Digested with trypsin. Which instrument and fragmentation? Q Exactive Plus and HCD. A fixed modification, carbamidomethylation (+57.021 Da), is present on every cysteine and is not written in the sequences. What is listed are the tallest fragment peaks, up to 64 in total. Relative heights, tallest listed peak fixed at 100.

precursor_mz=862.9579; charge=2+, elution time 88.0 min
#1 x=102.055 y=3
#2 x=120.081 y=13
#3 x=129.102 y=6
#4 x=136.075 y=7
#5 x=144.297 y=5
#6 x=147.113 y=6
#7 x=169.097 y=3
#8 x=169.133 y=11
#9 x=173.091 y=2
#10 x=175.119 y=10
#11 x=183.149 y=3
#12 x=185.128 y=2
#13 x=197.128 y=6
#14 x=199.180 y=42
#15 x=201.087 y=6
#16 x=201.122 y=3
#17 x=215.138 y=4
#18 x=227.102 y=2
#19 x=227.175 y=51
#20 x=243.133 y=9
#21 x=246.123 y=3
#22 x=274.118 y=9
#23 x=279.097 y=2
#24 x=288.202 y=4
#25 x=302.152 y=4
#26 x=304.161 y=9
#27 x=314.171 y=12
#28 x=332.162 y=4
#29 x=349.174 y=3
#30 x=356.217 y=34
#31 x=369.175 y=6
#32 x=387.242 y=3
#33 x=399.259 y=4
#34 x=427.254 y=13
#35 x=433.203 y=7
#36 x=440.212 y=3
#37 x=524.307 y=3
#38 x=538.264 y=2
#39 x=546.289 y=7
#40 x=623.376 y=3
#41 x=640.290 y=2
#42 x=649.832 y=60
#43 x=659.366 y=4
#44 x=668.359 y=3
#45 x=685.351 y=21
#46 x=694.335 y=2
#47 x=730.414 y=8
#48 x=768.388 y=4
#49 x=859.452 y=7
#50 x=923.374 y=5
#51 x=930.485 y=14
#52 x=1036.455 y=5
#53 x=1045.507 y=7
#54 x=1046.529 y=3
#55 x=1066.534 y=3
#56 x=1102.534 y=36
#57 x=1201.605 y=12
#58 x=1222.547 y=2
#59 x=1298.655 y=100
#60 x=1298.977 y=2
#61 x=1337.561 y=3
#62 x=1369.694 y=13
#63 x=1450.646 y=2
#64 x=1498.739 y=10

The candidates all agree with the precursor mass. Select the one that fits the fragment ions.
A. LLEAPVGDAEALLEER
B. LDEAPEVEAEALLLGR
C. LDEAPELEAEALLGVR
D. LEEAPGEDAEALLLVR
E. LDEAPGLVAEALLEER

A (LLEAPVGDAEALLEER).

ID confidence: 99%
Peak annotations:
102.055 → E immonium
169.097 → int AP
169.133 → int PV-CO
173.091 → int EA-CO
175.119 → y1
185.128 → int AL
197.128 → int PV
199.180 → a2
201.087 → int EA
215.138 → int LE-CO
227.175 → b2
243.133 → int LE
304.161 → y2
314.171 → int LEA
356.217 → b3
369.175 → int PVGD
399.259 → a4
427.254 → b4
433.203 → y3
440.212 → int PVGDA
524.307 → b5
546.289 → y4
623.376 → b6
649.832 → y12^2
659.366 → y5
685.351 → y13^2
730.414 → y6
859.452 → y7
930.485 → y8
1045.507 → y9
1066.534 → b11
1102.534 → y10
1201.605 → y11
1298.655 → y12
1369.694 → y13
1498.739 → y14